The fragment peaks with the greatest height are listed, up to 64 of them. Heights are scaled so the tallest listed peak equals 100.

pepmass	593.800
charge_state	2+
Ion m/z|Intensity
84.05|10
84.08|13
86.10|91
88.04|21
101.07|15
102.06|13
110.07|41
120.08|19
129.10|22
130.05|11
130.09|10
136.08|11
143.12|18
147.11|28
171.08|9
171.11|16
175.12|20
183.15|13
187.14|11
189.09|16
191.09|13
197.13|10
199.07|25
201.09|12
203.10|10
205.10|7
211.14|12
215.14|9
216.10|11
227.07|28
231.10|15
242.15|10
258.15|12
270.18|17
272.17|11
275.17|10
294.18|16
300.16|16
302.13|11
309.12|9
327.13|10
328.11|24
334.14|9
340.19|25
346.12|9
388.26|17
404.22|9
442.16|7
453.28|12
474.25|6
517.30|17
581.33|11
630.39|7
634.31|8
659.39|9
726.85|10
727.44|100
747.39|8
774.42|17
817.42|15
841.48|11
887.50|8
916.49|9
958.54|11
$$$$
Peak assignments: 84.05 -> immonium E-H2O; 84.08 -> immonium K-NH3; 86.10 -> immonium L/I; 88.04 -> immonium D; 101.07 -> immonium Q; 102.06 -> a1; 129.10 -> y1-H2O; 130.05 -> b1; 130.09 -> y1-NH3; 147.11 -> y1; 227.07 -> b2-H2O; 258.15 -> y2-NH3; 275.17 -> y2; 328.11 -> b3-H2O; 340.19 -> internal-PIE; 346.12 -> b3; 388.26 -> y3; 442.16 -> b4-H2O; 453.28 -> internal-PIEL; 517.30 -> y4; 581.33 -> internal-PIELQ; 630.39 -> y5; 727.44 -> y6; 841.48 -> y7
Possible identities:
1. [Acetyl]-SDTNPIELQK [secure, 99%]
Intensity explained: 50%; Cleavages seen: 8 of 9; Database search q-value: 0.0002; From protein: DUF2795 domain-containing protein (SRIMR7_08380, A0ABY3YW40)

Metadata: The sample was sourced from Streptomyces rimosus subsp. rimosus. Recorded for this sample: material: cells. The proteins were cleaved with trypsin. The measurements were made on Q Exactive HF. Fragments with a clear isotope pattern were recalculated as singly charged ions.